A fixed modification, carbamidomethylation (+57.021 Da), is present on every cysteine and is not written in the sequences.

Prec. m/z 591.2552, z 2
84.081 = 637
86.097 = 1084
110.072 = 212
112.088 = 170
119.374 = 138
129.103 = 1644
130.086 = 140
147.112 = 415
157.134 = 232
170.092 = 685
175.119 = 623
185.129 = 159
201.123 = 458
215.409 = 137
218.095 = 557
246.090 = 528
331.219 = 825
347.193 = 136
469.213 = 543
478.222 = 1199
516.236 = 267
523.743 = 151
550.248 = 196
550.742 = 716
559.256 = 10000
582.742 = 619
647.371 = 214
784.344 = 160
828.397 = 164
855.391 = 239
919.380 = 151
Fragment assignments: 175.12 y1, 331.22 y2, 246.09 b2, 919.38 y7-NH3, 218.10 a2, 559.26 prec-CH4SO^2, 582.74 prec-NH3^2, 112.09 R-NH3 immonium
Likeliest peptide: NMAEEM(+15.99)ERR, 0.90
Explained intensity: 58%
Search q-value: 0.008
Precursor neutral mass: 1180.496 Da
Residues whose order the peaks leave open: N1-M2, A3-E7

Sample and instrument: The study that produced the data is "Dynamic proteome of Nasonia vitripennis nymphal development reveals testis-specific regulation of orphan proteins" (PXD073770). The sample was sourced from Nasonia vitripennis. The proteins underwent trypsin digestion. Run on Q Exactive HF.